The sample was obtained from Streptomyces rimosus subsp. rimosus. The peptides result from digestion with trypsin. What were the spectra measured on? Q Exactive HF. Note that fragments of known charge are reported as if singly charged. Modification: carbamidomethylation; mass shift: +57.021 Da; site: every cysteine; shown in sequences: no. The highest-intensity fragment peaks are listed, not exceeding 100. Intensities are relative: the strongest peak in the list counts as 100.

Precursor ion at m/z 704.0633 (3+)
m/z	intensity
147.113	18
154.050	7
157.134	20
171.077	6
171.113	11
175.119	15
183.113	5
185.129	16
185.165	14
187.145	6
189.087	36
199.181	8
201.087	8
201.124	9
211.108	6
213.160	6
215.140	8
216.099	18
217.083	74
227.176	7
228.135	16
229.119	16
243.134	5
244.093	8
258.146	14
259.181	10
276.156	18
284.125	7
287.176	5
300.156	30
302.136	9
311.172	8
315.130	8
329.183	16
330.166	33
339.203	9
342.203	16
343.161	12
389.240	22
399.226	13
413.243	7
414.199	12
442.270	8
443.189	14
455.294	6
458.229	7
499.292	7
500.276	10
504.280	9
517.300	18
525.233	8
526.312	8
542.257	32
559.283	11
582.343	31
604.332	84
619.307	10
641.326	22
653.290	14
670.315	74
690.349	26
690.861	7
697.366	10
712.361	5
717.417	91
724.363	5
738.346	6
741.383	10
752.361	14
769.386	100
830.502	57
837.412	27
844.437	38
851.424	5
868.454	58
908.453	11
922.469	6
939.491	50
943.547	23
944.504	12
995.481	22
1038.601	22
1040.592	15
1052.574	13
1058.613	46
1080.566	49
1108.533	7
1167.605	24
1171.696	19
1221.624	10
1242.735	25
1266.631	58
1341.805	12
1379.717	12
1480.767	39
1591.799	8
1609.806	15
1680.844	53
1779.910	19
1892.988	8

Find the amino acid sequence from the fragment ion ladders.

The precursor m/z of 704.0633 at charge 3+ translates to a neutral mass of 2109.168 Da.

y-ion series, C-terminus onward, starting at 19.018 (water plus a proton):
y1 147.113: +128.095 = K
y2 276.156: +129.043 = E
y3 389.240: +113.084 = L/I
y4 517.300: +128.060 = Q
y5 604.332: +87.032 = S
y6 717.417: +113.085 = L/I
y7 830.502: +113.085 = L/I
y9 1058.613: +228.111 = a gap consistent with D + L/I, or E + V, or M + P
y10 1171.696: +113.083 = L/I
y11 1242.735: +71.039 = A
y12 1341.805: +99.070 = V
Going from the last y ion to the whole peptide (MH+): 768.37 = a stretch that the mass alone does not identify

b ladder, starting at 1.007 for a proton, read from the N-terminus:
b2 228.135: +227.128 = a gap consistent with A + R, or L/I + N, or Q + V
b3 343.161: +115.026 = D
b4 414.199: +71.038 = A
b5 542.257: +128.058 = Q
b6 670.315: +128.058 = Q
b7 769.386: +99.071 = V
b8 868.454: +99.068 = V
b9 939.491: +71.037 = A
b10 1052.574: +113.083 = L/I
b11 1167.605: +115.031 = D

Joining the ladders at b 1167.605 and y 830.502: 113.08 = L/I

Putting the steps together: (227.128 Da)DAQQVVALDLLLSQLEK. This is not a full sequence. Mass does not tell L from I, so L stands for either.

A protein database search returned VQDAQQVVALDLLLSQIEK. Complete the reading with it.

- VQ: calculated 227.127, observed 227.128
Calculated mass 2109.168 Da; observed 2109.168 Da.

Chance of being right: 99%
What each peak is:
| m/z | ion |
|---|---|
| 147.11 | y1 |
| 276.16 | y2 |
| 389.24 | y3 |
| 517.30 | y4 |
| 604.33 | y5 |
| 717.42 | y6 |
| 830.50 | y7 |
| 1058.61 | y9 |
| 1171.70 | y10 |
| 1242.74 | y11 |
| 1341.81 | y12 |
| 228.14 | b2 |
| 343.16 | b3 |
| 414.20 | b4 |
| 542.26 | b5 |
| 670.32 | b6 |
| 769.39 | b7 |
| 868.45 | b8 |
| 939.49 | b9 |
| 1052.57 | b10 |
| 1167.61 | b11 |
| 258.15 | y2-H2O |
| 499.29 | y4-H2O |
| 500.28 | y4-NH3 |
| 1040.59 | y9-H2O |
| 211.11 | b2-NH3 |
| 525.23 | b5-NH3 |
| 653.29 | b6-NH3 |
| 752.36 | b7-NH3 |
| 851.42 | b8-NH3 |
| 922.47 | b9-NH3 |
| 157.13 | int(AL-CO) |
| 171.11 | int(VA) |
| 183.11 | int(LS-H2O) |
| 185.13 | int(AL) |
| 199.18 | int(LL-CO) |
| 201.12 | int(LS) |
| 215.14 | int(IE-CO) |
| 216.10 | int(SQ) |
| 227.18 | int(LL) |
| 229.12 | int(LD) |
| 243.13 | int(IE) |
| 244.09 | int(QD) |
| 300.16 | int(ALD) |
| 311.17 | int(LSQ-H2O) |
| 315.13 | int(QDA) |
| 329.18 | int(LSQ) |
| 342.20 | int(LDL) |
| 399.23 | int(VALD) |
| 413.24 | int(ALDL) |
| 442.27 | int(LLSQ) |
| 443.19 | int(QDAQ) |
| 458.23 | int(SQIE) |